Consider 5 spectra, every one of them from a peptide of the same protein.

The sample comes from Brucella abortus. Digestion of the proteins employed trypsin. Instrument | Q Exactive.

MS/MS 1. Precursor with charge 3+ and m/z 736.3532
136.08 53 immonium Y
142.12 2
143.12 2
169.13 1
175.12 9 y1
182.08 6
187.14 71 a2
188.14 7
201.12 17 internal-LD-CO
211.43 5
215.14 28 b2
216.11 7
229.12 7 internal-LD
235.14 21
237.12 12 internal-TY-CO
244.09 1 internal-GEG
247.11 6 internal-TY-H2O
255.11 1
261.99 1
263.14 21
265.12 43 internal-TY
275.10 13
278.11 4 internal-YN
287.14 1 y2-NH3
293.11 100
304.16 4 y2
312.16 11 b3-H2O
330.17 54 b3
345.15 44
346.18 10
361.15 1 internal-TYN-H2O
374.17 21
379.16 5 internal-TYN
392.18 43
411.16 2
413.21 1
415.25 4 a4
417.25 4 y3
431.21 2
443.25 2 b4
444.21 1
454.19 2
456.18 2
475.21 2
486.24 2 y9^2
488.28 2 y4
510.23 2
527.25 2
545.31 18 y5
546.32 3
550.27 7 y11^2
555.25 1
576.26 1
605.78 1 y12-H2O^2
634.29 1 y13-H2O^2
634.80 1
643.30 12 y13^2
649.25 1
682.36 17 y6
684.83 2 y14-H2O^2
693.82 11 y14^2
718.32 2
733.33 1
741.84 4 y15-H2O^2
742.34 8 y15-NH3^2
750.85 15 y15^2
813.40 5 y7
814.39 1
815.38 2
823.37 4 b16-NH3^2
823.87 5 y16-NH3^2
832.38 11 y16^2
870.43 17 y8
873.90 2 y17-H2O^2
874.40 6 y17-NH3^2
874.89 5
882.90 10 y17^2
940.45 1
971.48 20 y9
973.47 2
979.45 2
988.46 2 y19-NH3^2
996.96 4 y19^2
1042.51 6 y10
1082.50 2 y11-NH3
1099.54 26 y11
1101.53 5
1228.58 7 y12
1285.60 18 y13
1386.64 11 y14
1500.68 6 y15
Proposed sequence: TLDITYNTGEGATGMHGAIER
Est. probability: 99%

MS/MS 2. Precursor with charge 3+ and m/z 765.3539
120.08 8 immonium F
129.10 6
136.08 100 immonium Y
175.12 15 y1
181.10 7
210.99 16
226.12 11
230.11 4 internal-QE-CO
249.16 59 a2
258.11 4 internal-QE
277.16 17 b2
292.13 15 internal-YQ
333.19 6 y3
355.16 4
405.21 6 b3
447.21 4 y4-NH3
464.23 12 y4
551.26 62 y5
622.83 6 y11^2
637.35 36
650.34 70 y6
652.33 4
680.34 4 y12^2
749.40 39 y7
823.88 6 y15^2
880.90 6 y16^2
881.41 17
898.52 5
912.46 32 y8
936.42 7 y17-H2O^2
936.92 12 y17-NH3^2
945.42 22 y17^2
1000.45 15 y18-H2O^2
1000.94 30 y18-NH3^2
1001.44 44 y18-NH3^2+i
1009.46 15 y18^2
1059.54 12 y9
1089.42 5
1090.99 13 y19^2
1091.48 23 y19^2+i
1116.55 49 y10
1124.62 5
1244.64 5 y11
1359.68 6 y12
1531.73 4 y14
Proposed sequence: IYQENDGDDKGFYVVSMSAR
Est. probability: 99%

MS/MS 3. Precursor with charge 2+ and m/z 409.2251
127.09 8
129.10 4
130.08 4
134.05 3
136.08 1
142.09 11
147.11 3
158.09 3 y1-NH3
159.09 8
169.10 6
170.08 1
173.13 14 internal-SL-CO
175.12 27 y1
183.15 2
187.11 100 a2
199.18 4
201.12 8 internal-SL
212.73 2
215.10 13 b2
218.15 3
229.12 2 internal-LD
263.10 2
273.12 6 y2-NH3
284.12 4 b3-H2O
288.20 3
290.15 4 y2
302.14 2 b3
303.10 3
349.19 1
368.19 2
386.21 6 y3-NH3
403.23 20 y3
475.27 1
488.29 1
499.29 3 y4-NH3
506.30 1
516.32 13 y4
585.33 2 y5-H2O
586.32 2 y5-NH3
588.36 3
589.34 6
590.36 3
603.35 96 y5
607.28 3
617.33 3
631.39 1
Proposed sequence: DVSLLDR
Est. probability: 99%

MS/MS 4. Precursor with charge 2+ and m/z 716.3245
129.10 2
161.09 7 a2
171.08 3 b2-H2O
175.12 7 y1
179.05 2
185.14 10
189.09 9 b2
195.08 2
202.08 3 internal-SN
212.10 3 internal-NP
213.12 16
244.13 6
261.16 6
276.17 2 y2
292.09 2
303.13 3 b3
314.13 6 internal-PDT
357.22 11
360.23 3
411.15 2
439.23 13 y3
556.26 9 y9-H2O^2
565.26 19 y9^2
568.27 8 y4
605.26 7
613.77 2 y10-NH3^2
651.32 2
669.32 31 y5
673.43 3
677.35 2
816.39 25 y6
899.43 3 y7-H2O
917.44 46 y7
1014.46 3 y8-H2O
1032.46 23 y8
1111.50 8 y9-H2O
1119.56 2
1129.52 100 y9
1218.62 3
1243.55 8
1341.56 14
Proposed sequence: TSNPDTFTEYTR
Est. probability: 99%

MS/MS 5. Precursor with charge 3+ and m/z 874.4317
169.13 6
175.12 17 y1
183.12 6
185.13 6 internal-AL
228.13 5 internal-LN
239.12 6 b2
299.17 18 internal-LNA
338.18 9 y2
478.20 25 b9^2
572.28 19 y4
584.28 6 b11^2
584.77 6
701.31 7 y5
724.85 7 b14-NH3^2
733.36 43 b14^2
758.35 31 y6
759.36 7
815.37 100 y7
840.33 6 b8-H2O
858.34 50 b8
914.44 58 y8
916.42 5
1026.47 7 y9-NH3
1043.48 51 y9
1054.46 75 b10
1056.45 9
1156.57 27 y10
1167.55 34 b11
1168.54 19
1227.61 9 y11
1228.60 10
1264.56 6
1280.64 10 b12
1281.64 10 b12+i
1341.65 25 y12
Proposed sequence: HTDAFGNDPVLLNALEVGGEYAYR
Est. probability: 99%

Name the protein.
Glutamate synthase [NADPH] large chain (gltB, Q57A29).